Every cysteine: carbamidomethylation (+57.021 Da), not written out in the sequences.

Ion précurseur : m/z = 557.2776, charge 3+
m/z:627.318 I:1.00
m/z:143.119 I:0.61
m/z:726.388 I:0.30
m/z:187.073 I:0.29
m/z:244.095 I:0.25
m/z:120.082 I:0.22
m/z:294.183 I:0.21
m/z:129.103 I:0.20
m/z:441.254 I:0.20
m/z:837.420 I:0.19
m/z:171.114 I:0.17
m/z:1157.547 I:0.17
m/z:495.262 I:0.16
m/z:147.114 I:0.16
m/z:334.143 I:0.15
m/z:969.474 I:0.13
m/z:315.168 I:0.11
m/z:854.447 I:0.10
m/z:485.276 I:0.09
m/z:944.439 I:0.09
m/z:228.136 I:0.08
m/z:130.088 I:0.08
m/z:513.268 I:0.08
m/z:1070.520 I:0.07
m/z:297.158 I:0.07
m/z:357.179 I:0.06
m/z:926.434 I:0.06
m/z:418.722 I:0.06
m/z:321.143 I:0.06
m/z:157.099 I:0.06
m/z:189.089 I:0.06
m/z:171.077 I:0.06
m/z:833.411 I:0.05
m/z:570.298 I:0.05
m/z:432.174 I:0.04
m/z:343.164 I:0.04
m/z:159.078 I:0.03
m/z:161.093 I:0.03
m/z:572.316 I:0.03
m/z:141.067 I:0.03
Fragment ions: 147.11 -> y1; 294.18 -> y2; 441.25 -> y3; 570.30 -> y4; 627.32 -> y5; 726.39 -> y6; 854.45 -> y7; 969.47 -> y8; 1070.52 -> y9; 1157.55 -> y10; 171.11 -> b2; 228.14 -> b3; 357.18 -> b4; 513.27 -> b6; 944.44 -> b10; 129.10 -> y1-H2O; 130.09 -> y1-NH3; 837.42 -> y7-NH3; 418.72 -> y7-H2O²⁺; 495.26 -> b6-H2O; 926.43 -> b10-H2O; 143.12 -> a2; 485.28 -> a6; 157.10 -> internal GV; 159.08 -> internal GE-CO; 161.09 -> internal ST-CO; 171.08 -> internal ST-H2O; 187.07 -> internal GE; 189.09 -> internal ST; 244.10 -> internal DQ; 334.14 -> internal GEF; 343.16 -> internal DQV; 432.17 -> internal STDQ; 120.08 -> Imm-F
Top hit: GLGEGVSTDQVGEFFK (near certain)
Elemental formula: C74H112N18O26
Theoretical neutral mass: 1668.7995 Da
Matched intensity: 94%
Bond coverage: 13 of 15
From protein: TATA-binding protein-associated factor 2N (TAF15, Q92804)
Location: 240-255
Order taken from the database: G1-L2, G5-V6

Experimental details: The specimen is from Homo sapiens. These are HCD spectra.